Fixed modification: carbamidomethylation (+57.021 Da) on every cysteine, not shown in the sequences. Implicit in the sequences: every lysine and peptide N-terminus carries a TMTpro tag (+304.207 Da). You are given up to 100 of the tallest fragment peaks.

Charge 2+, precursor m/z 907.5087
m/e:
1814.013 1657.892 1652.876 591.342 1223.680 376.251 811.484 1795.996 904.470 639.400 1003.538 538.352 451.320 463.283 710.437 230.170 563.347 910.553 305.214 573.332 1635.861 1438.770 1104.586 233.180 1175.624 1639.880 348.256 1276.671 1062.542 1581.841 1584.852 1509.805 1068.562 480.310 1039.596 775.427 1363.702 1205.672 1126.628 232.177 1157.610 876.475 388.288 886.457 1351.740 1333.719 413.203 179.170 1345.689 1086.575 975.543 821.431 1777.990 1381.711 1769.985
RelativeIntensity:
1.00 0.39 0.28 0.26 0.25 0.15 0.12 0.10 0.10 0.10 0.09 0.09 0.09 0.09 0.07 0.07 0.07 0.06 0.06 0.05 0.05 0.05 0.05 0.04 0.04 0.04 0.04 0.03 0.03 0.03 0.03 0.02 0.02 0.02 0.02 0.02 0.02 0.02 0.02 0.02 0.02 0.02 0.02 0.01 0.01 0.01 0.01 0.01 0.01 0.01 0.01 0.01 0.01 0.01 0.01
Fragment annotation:
y1: 451.320
y2: 538.352
y3: 639.400
y4: 710.437
y5: 811.484
y6: 910.553
y7: 1039.596
y8: 1126.628
y9: 1223.680
y10: 1351.740
y11: 1438.770
b1: 376.251
b2: 463.283
b3: 591.342
b5: 775.427
b6: 904.470
b7: 1003.538
b8: 1104.586
b9: 1175.624
b10: 1276.671
b11: 1363.702
y9-H2O: 1205.672
y10-H2O: 1333.719
b3-H2O: 573.332
b6-H2O: 886.457
b8-H2O: 1086.575
b9-H2O: 1157.610
b11-H2O: 1345.689
a1: 348.256
a3: 563.347
a6: 876.475
a7: 975.543
prec: 1814.013
PSEV internal: 413.203
intact tag: 305.214
What it could be:
1) ASQPSEVTATSK | 0.99
Modified residues: only the fixed ones; Chemical formula: C65[13C]14H134N16[15N]4O27; Theoretical neutral mass: 1813.0078 Da; Error: -2.7 ppm; Explained intensity: 72%; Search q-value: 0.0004; From protein: Brain acid soluble protein 1 (BASP1, A0A9F2WLT0); Protein's organism: Python bivittatus; Observed mass: 1813.003 Da; Stretches of unproven order: none

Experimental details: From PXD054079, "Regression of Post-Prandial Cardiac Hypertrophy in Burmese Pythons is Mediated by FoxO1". Sample organism: Python bivittatus. The sample: material: heart ventricle tissue; mixed: pooled feeding timepoints (TMT multiplex). The sample was digested using trypsin. Instrument for these spectra: Q Exactive HF-X. Multiply charged fragments may be listed at their singly charged m/z, since the data were charge-deconvoluted.